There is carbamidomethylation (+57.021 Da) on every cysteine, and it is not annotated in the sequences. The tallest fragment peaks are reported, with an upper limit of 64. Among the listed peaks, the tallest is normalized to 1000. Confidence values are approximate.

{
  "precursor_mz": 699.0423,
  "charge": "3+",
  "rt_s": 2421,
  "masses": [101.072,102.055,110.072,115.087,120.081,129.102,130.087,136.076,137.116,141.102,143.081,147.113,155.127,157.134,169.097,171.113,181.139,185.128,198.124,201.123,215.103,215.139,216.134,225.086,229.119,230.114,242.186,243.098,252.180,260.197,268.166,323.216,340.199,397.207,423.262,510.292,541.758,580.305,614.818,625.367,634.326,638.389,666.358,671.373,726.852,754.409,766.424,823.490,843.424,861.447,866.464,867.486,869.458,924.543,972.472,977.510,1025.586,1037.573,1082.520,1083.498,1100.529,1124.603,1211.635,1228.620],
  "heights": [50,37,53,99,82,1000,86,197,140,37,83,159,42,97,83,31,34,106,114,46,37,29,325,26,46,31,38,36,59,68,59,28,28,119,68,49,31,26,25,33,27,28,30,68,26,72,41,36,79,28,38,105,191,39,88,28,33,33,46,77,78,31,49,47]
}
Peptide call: AASKPAVEIKQEGDTFYIK [high, 99%]
Calculated mass: 2094.0997 Da
Precursor error: +2.6 ppm
Bonds covered: 13 of 18
From protein: Cellular retinoic acid-binding protein 2 (CRABP2, P29373)
Protein positions: 36-54
Neutral mass: 2094.105 Da
Residues the ladder does not order: P5-V7, G13-D14, T15-F16
Marked peaks: immonium Q at 101.07, immonium E at 102.06, a_2 at 115.09, immonium F at 120.08, y_1-H2O at 129.10, y_1-NH3 at 130.09, immonium Y at 136.08, b_2 at 143.08, y_1 at 147.11, b_3 at 230.11, y_2-H2O at 242.19, y_2 at 260.20, PAV internal at 268.17, b_4-H2O at 340.20, PAVE internal at 397.21, y_3 at 423.26, PAVEI internal at 510.29, y_9-H2O^2+ at 541.76, y_10^2+ at 614.82, b_7 at 625.37, PAVEIK internal at 638.39, y_5 at 671.37, b_8 at 754.41, y_7 at 843.42, b_9 at 867.49, y_15^2+ at 869.46, y_8 at 972.47, y_9-H2O at 1082.52, y_9-NH3 at 1083.50, y_9 at 1100.53, y_10 at 1228.62

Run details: Biological source: Homo sapiens. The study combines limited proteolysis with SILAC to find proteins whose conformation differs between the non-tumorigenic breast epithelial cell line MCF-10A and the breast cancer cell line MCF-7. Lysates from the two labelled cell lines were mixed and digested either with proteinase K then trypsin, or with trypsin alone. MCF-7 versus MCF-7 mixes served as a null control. Recorded for this sample: strain: MCF-7; material: cell lysate; method: SILAC, Q Exactive; silac pair: MCF-7 vs MCF-7 control. Fragmentation mode: HCD.